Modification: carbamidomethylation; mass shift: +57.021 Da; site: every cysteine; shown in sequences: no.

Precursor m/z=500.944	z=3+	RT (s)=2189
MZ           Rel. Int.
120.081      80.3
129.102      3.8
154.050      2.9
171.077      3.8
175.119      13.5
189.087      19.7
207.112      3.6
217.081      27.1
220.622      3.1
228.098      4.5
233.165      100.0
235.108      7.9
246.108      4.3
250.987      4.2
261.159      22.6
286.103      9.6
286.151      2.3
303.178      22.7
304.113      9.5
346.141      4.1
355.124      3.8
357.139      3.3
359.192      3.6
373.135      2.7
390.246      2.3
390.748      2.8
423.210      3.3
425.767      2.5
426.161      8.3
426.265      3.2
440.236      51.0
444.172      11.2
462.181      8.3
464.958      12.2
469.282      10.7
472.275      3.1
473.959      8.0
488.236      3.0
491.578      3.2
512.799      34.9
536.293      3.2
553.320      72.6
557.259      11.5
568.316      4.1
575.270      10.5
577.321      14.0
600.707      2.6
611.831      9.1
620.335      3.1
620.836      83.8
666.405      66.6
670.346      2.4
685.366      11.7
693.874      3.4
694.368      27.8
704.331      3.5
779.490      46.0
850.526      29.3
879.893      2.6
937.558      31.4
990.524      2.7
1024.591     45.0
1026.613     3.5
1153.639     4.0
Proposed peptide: IFSQ[Deamidated]SSALILHQR
Posterior probability: 99%
Mods: deamidation on Q4 | Calculated monoisotopic mass: 1499.8096 Da | Matched intensity: 87% | Source protein: Zinc finger protein 396 (ZNF396, Q96N95) | Protein positions: 259-271 | Organism: Homo sapiens
Fragment ions:
175.119,y1
303.178,y2
440.236,y3
220.622,y3++
553.320,y4
666.405,y5
779.490,y6
390.246,y6++
850.526,y7
425.767,y7++
937.558,y8
469.282,y8++
1024.591,y9
512.799,y9++
1153.639,y10
577.321,y10++
620.836,y11++
694.368,y12++
261.159,b2
286.151,y2-NH3
423.210,y3-NH3
536.293,y4-NH3
568.316,y10-H2O++
611.831,y11-H2O++
685.366,y12-H2O++
704.331,b7-H2O
233.165,a2
189.087,internal-SQ[Deamidated]-CO
207.112,internal-FS-CO
217.081,internal-SQ[Deamidated]
228.098,internal-SSA-H2O
235.108,internal-FS
246.108,internal-SSA
286.103,internal-SQ[Deamidated]S-H2O
304.113,internal-SQ[Deamidated]S
359.192,internal-SSAL
120.081,imm(F)

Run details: Sample species: Homo sapiens. Protein digestion was performed with trypsin. MS/MS fragmentation: HCD.